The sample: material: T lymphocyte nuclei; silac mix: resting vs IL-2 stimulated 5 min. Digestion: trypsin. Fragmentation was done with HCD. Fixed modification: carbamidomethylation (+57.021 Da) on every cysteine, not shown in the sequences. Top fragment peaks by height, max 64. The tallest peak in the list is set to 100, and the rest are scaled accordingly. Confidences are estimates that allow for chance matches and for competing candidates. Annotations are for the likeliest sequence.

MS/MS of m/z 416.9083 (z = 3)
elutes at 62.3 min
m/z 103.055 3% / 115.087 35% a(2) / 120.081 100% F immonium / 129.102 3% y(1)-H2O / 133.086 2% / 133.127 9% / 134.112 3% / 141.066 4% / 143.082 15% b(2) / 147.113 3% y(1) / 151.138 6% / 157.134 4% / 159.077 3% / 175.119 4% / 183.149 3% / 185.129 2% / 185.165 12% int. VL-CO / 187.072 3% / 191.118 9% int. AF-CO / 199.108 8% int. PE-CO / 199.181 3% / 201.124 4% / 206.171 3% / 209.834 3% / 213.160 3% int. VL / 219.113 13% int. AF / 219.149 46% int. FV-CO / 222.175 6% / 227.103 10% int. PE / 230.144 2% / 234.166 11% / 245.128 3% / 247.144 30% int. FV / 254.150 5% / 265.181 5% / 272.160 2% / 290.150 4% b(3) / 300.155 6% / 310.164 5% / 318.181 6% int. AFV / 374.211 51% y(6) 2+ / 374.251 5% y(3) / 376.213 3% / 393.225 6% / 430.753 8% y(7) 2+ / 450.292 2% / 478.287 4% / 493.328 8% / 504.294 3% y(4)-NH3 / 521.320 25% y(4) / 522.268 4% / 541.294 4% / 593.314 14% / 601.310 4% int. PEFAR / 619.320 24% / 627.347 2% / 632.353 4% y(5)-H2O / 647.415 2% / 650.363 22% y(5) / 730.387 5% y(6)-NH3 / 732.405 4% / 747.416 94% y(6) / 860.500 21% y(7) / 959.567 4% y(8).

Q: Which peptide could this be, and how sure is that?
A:
#1 AAFVLPEFARK - firm

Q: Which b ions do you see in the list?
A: b2 and b3.

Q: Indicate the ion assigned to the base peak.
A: That's F immonium at m/z 120.081, in other words the immonium ion of phenylalanine.

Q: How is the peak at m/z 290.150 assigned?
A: Assignment for m/z 290.150: b(3), i.e. the first 3 residues (AAF), charge 1+.